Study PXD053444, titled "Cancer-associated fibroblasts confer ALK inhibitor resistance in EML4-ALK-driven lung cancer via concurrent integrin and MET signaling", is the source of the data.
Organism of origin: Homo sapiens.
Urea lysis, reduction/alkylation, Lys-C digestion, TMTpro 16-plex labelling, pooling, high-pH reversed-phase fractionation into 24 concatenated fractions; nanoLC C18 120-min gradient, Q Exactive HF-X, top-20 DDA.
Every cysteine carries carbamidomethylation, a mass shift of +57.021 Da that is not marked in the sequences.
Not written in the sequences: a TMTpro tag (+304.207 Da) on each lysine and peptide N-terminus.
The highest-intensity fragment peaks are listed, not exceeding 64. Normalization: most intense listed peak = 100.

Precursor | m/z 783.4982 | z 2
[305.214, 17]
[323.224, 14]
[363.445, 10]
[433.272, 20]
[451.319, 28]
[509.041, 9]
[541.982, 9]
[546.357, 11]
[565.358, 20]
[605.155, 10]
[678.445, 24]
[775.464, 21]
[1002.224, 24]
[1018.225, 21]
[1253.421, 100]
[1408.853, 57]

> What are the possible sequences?
QLTQLINK 99%

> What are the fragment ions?
y1 at 451.319 | y2 at 565.358 | y3 at 678.445 | b1 at 433.272 | b2 at 546.357 | b4 at 775.464 | tag ion at 305.214

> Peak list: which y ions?
y1, y2 and y3.

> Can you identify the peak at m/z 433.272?
The ion at m/z 433.272 is b1, corresponding to the first residue (Q), charge 1+.

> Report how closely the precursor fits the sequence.
That is an error of +1.3 ppm, since the calculated m/z is 783.4972.